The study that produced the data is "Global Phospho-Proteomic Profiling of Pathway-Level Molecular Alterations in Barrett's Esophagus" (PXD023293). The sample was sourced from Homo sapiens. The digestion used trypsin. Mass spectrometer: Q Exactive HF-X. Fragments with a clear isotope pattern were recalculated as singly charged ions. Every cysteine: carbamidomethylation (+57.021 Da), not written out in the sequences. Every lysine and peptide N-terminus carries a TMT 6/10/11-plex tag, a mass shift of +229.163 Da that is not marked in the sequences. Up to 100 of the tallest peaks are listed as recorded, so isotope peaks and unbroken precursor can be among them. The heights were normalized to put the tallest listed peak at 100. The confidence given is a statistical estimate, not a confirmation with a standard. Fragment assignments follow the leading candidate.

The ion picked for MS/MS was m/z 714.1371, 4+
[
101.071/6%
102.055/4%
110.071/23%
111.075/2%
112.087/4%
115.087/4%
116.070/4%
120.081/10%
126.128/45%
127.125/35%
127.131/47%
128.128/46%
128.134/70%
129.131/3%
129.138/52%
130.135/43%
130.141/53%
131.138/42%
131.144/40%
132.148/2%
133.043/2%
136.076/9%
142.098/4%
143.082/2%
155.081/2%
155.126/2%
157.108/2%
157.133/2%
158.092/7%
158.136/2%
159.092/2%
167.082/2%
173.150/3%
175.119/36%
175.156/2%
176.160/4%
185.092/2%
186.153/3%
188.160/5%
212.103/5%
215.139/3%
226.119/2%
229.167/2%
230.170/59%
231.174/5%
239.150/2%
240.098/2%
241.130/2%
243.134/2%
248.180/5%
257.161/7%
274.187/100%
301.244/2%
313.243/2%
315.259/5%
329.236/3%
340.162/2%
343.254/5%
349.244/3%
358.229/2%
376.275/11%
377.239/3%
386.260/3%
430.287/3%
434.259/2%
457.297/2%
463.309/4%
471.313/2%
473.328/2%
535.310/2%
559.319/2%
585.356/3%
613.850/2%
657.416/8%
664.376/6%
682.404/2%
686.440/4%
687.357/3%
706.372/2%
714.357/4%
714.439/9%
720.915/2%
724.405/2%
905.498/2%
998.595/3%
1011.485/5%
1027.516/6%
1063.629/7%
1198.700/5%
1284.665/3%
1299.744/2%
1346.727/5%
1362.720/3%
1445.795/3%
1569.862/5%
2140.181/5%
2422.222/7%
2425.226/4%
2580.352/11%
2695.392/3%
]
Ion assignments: y1 +R = 175.119, y2 +V = 274.187, y5 +GID = 559.319, y9 = 1027.516, y11 +TR = 1284.665, b1 +F = 377.239, b2 +G = 434.259, b3 +T = 535.310, b5 +GN = 706.372, b6 +K = 1063.629, b7 2+ +Y = 613.850, b8 2+ +T = 664.376, b9 2+ +L = 720.915, b10 +E = 1569.862, b19 = 2580.352, y1-H2O = 157.108, y1-NH3 = 158.092, y2-NH3 = 257.161, b12-NH3 2+ = 905.498, a1 = 349.244, internal PN = 212.103, internal TL = 215.139, internal LE = 243.134, internal PNQ = 340.162, immonium Q = 101.071, immonium E = 102.055, immonium R-NH3 = 112.087, immonium F = 120.081, immonium Y = 136.076, whole tag = 230.170, reporter ion = 126.128, reporter ion = 127.125, reporter ion = 127.131, reporter ion = 128.128, reporter ion = 128.134, reporter ion = 129.131, reporter ion = 129.138, reporter ion = 130.135, reporter ion = 130.141, reporter ion = 131.138, reporter ion = 131.144, reporter ion isotope = 132.148, whole tag isotope = 231.174
Proposed peptide: FGTGNKYTLETRPNQEGIDVR
Assignment confidence: 0.99
Modified residues: only the fixed ones
Bond coverage: 13 of 20
From protein: Insulin-degrading enzyme (IDE, P14735)
Position in protein: 218-238
Taxon: Homo sapiens
Neutral mass: 2852.519 Da